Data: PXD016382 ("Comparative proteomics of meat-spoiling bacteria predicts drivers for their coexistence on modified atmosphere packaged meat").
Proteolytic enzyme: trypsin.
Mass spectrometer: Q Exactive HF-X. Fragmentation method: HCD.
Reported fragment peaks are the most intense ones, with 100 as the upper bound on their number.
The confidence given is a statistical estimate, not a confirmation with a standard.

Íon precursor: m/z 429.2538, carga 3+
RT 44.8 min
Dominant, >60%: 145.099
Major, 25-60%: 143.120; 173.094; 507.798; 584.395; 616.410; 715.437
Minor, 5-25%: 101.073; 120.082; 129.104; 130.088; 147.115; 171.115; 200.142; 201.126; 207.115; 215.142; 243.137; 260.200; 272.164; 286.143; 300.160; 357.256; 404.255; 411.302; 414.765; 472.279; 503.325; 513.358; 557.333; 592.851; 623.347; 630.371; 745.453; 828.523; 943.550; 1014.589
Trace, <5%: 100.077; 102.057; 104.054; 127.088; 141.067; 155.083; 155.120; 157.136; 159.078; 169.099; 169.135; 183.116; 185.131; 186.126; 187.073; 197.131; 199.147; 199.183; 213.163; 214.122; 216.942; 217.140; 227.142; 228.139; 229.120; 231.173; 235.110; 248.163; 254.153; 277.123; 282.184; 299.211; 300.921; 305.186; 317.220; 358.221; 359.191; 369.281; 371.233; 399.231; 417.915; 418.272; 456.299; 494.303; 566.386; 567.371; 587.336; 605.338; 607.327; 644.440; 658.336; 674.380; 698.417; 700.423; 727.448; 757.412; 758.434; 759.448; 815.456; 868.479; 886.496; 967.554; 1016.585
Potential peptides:
1. TAVADLMARPLK: 0.99
Chemical formula: C56H100N16O16S
Share of listed intensity explained: 64%
Marked peaks: 104.05 imm(M), 129.10 y1-H2O, 130.09 y1-NH3, 143.12 internal AV-CO, 145.10 a2, 147.12 y1, 155.08 b2-H2O, 159.08 internal AD-CO, 171.12 internal AV, 173.09 b2, 187.07 internal AD, 201.13 internal DL-CO, 229.12 internal DL, 254.15 b3-H2O, 260.20 y2, 272.16 b3, 286.14 internal VAD, 300.16 internal ADL, 357.26 y3, 358.22 y6²⁺, 359.19 internal MAR, 399.23 internal VADL, 414.77 y7²⁺, 472.28 y8²⁺, 507.80 y9²⁺, 513.36 y4, 557.33 y10²⁺, 567.37 y5-NH3, 584.40 y5, 592.85 y11²⁺, 698.42 y6-NH3, 715.44 y6, 828.52 y7, 943.55 y8, 1014.59 y9